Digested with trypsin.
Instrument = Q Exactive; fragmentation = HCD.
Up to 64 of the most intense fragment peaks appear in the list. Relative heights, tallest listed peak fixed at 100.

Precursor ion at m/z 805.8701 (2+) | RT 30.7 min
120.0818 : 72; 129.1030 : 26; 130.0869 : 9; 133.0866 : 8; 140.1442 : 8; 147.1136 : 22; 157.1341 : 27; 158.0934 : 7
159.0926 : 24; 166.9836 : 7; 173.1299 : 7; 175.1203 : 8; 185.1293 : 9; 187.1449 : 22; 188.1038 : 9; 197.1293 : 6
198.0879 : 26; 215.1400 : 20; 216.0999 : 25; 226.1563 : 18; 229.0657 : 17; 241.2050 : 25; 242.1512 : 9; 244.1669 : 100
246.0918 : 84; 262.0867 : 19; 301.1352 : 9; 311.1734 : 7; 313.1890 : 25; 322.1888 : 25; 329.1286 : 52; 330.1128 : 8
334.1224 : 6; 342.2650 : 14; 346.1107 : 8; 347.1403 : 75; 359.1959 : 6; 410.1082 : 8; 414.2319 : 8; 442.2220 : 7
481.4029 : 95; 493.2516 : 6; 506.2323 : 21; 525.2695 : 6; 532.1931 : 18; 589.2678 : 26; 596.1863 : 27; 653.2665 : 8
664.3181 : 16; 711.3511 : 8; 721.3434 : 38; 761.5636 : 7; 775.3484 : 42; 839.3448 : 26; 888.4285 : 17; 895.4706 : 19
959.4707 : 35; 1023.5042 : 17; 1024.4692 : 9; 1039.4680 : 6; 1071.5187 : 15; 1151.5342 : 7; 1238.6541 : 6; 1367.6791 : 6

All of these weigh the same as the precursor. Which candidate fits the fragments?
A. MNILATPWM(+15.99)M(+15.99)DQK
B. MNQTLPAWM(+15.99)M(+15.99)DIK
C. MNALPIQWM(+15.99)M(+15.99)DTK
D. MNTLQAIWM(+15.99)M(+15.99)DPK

Choose D, MNTLQAIWM(+15.99)M(+15.99)DPK.

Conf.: firm
Identified fragments: 244.1669 [y2], 246.0918 [b2], 347.1403 [b3], 329.1286 [b3-H2O], 775.3484 [y6-CH4SO], 959.4707 [y8-CH4SO], 596.1863 [internal-WM(+15.99)M(+15.99)D], 839.3448 [y6], 589.2678 [y5-CH4SO], 129.1030 [y1-H2O], 313.1890 [internal-LQA], 159.0926 [imm. W], 147.1136 [y1], 506.2323 [y4], 226.1563 [y2-H2O], 888.4285 [y7-CH4SO], 229.0657 [b2-NH3], 130.0869 [y1-NH3], 410.1082 [internal-M(+15.99)M(+15.99)D], 330.1128 [b3-NH3], 653.2665 [y5], 1151.5342 [y9], 359.1959 [y3]